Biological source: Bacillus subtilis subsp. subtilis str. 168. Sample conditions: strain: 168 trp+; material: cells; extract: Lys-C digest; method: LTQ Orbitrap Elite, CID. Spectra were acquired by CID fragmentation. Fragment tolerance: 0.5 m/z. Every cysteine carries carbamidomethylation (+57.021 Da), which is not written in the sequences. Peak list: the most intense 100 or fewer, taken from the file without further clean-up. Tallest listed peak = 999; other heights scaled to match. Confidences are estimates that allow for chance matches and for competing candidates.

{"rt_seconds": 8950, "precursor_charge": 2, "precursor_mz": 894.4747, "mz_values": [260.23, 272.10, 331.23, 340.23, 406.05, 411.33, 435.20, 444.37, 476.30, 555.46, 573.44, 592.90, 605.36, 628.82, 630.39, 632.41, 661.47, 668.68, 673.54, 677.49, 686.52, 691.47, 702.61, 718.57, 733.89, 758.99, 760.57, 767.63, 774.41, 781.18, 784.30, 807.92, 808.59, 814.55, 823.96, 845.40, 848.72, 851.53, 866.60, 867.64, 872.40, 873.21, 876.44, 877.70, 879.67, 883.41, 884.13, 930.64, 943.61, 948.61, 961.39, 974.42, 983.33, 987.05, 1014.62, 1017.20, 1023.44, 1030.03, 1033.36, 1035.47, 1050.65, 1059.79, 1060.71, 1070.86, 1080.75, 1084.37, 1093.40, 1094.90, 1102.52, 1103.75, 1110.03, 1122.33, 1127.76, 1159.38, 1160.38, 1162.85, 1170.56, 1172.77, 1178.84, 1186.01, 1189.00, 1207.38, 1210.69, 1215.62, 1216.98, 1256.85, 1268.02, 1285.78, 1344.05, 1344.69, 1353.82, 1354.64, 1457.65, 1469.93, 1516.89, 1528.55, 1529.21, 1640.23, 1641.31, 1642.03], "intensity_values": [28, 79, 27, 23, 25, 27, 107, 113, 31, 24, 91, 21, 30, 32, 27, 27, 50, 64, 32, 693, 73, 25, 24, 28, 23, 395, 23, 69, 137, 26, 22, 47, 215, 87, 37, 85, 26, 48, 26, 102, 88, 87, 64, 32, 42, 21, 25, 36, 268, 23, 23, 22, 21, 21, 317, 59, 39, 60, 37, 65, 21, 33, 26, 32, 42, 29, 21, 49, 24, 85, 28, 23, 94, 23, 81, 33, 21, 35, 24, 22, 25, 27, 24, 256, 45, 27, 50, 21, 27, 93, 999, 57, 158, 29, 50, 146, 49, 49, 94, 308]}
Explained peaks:
| m/z | ion |
|---|---|
| 260.23 | y2 +IK |
| 331.23 | y3 +A |
| 444.37 | y4 +L |
| 573.44 | y5 +E |
| 686.52 | y6 +L |
| 814.55 | y7 +Q |
| 943.61 | y8 +E |
| 1014.62 | y9 +A |
| 1127.76 | y10 +L |
| 1256.85 | y11 +E |
| 1353.82 | y12 +P |
| 677.49 | y12(2+) |
| 1516.89 | y13 +Y |
| 758.99 | y13(2+) |
| 808.59 | y14(2+) +V |
| 272.10 | b2 +[Carbamyl]-EV |
| 435.20 | b3 +Y |
| 661.47 | b5 +PE |
| 774.41 | b6 +L |
| 845.40 | b7 +A |
| 974.42 | b8 +E |
| 1102.52 | b9 +Q |
| 1215.62 | b10 +L |
| 1344.69 | b11 +E |
| 1457.65 | b12 +L |
| 1642.03 | b14 +AI |
| 1354.64 | y12 isotope |
Candidate sequences:
* [Carbamyl]-EVYPELAEQLELAIK - probable
Precursor error: -0.2 ppm | Share of listed intensity explained: 63% | Bond coverage: 14 of 14 | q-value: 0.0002 | Protein's organism: Bacillus subtilis